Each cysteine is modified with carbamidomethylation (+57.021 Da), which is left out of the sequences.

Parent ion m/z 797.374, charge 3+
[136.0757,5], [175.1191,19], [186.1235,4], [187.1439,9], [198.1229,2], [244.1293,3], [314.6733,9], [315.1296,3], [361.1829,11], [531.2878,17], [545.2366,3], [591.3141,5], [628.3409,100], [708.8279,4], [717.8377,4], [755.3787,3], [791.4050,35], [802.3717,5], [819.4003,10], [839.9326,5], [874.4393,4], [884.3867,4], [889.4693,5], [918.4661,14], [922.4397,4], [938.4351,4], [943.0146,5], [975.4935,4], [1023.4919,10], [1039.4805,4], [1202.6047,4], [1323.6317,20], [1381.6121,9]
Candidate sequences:
  KDLYANNVM(ox)SGGTTMYPGIADR [90%]
  KDLYANNVMSGGTTM(ox)YPGIADR [10%]
Localization is not certain.
Modified residues: oxidation on M9
Molecular formula: C101H160N28O35S2
Calculated mass: 2389.1042 Da
Explained intensity: 71%
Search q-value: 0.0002
Protein: Actin, alpha skeletal muscle (Acta1, P68134)
Location: 293-314
Precursor neutral mass: 2389.100 Da
Peaks accounted for (best match): {"imm. Y": 136.0757, "y1": 175.1191, "b2": 244.1293, "y6++": 314.6733, "y3": 361.1829, "y5": 531.2878, "b5": 591.3141, "y6": 628.3409, "y7": 791.4050, "b7-NH3": 802.3717, "b7": 819.4003, "b8": 918.4661, "y8": 922.4397, "y9": 1023.4919}

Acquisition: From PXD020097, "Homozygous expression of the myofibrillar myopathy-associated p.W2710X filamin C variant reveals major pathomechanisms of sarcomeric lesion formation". Species sampled: Mus musculus. Digested with trypsin. Instrument = Q Exactive.